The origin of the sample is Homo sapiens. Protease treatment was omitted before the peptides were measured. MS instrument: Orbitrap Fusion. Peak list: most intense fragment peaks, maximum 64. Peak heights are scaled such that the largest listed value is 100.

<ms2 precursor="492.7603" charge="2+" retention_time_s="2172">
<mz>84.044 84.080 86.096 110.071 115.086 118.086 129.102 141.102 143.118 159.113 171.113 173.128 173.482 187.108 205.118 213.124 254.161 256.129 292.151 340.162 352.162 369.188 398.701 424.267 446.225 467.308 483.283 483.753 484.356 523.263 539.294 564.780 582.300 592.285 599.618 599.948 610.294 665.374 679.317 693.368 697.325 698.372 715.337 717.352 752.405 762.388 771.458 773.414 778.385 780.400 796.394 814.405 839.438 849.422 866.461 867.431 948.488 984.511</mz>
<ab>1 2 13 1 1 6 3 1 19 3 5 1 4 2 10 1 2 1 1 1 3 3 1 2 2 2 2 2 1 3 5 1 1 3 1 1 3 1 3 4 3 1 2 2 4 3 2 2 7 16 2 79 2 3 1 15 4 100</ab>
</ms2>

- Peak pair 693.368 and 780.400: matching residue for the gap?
  The separation is 87.032, consistent with serine (S) at residue mass 87.032.

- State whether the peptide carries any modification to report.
  The answer is no.

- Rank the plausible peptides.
    GLPRDPGSSV (99%)

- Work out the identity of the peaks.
  86.10 Imm-L/I; 118.09 y1; 143.12 a2; 171.11 b2; 187.11 y2-H2O; 205.12 y2; 254.16 int. PR; 292.15 y3; 369.19 int. PRD; 398.70 y8-H2O^2+; 424.27 b4; 446.23 y5; 483.75 precursor-H2O^2+; 523.26 int. PRDPG; 539.29 b5; 610.29 int. PRDPGS; 665.37 a7; 693.37 b7; 717.35 y7; 752.41 a8; 762.39 b8-H2O; 780.40 b8; 796.39 y8-H2O; 814.41 y8; 839.44 a9; 849.42 b9-H2O; 867.43 b9; 984.51 precursor

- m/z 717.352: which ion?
  m/z 717.352 is y7: the last 7 residues (RDPGSSV), charge 1+.

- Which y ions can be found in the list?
  y1, y2, y3, y5, y7 and y8.

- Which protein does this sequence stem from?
  Netrin receptor UNC5B (UNC5B, Q8IZJ1), residues 536 to 545.

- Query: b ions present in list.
  b2, b4, b5, b7, b8 and b9.